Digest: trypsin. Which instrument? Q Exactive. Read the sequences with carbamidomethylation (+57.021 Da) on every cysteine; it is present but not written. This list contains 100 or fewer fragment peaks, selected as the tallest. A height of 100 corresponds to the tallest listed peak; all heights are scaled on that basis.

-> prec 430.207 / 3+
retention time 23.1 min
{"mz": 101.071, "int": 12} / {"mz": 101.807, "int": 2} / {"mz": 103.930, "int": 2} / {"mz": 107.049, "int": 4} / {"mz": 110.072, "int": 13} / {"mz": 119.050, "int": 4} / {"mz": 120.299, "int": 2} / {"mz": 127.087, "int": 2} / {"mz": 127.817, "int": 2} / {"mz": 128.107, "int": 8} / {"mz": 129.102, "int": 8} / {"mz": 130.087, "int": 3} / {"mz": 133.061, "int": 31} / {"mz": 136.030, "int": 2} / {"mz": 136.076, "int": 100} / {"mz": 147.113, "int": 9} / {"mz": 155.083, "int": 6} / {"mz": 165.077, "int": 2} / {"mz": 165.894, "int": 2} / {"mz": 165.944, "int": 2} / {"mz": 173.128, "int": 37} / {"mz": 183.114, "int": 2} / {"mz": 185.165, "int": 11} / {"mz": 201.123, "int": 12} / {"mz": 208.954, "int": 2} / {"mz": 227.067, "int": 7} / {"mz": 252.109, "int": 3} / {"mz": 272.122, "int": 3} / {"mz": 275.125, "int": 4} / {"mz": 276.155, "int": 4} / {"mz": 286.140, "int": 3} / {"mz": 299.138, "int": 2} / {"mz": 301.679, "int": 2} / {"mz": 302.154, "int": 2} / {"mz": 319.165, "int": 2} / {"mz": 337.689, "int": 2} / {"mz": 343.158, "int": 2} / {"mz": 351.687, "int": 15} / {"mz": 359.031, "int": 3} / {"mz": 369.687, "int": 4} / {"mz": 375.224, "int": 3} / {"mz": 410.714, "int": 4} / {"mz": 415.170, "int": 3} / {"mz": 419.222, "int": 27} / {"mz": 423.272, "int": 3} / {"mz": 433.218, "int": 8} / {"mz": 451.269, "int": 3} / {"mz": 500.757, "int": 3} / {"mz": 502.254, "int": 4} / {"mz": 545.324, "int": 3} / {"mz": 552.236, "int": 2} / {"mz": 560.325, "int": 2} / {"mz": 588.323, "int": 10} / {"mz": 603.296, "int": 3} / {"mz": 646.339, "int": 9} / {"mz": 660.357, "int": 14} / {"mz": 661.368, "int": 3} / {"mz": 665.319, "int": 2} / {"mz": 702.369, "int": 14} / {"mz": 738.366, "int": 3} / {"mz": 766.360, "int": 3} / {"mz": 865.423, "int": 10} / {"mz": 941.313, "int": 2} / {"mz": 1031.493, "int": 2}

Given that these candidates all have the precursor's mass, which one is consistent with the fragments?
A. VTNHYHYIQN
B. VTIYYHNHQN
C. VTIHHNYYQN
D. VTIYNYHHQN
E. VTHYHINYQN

Answer: C, VTIHHNYYQN. Count of matched b and y ions: 2 for A, 2 for B, 8 for C, 2 for D and 4 for E.

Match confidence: 0.95
Interpreted peaks: imm Y = 136.076 | a2 = 173.128 | y1 = 133.061 | b6++ = 351.687 | b6 = 702.369 | imm H = 110.072 | imm Q = 101.071 | b2 = 201.123 | b5 = 588.323 | b7 = 865.423 | b7++ = 433.218 | internal-HH = 275.125 | internal-IHHN = 502.254 | a4 = 423.272 | internal-HNY = 415.170 | b4 = 451.269 | internal-HN = 252.109 | a5 = 560.325 | b2-H2O = 183.114